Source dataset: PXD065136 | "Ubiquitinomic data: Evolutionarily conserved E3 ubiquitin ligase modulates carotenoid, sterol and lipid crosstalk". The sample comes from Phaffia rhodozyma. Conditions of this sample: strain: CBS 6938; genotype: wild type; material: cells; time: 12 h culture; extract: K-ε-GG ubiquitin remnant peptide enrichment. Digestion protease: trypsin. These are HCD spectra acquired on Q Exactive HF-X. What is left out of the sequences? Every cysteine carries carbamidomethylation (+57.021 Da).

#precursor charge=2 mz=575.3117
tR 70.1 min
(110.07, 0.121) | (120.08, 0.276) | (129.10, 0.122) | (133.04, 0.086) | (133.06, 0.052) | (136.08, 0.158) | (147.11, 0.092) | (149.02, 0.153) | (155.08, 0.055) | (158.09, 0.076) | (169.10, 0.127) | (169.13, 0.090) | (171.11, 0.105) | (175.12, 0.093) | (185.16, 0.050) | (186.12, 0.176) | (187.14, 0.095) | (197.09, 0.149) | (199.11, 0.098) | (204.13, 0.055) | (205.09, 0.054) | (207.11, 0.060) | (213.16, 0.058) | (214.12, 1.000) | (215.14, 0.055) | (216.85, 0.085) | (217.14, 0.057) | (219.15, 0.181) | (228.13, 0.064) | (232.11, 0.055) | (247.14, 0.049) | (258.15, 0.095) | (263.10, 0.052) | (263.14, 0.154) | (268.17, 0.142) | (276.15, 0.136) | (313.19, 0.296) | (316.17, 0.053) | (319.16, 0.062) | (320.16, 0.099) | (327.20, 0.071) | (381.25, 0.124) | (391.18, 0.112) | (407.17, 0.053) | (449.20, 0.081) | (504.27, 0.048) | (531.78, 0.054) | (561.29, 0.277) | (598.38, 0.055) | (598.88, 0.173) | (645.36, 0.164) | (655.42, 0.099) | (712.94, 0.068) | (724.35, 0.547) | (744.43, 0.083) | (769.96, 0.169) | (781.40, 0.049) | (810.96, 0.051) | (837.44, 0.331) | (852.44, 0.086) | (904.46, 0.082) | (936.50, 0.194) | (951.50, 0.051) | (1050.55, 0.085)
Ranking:
1) VNVLYGLDEK [99%]
Elemental formula: C52H84N12O17
Monoisotopic mass: 1148.6077 Da
Share of listed intensity explained: 51%
From protein: fumarate hydratase (A0A0F7SL77)
Species: Phaffia rhodozyma
Peak labels: y(1)-H2O = 129.10, imm(Y) = 136.08, y(1) = 147.11, GL internal = 171.11, VL-CO internal = 185.16, a(2) = 186.12, b(2)-NH3 = 197.09, VL internal = 213.16, b(2) = 214.12, y(2)-H2O = 258.15, y(2) = 276.15, b(3) = 313.19, NVL internal = 327.20, y(3) = 391.18, YGLD internal = 449.20, y(4) = 504.27, y(5) = 561.29, y(6) = 724.35, y(7) = 837.44, y(8) = 936.50, y(9) = 1050.55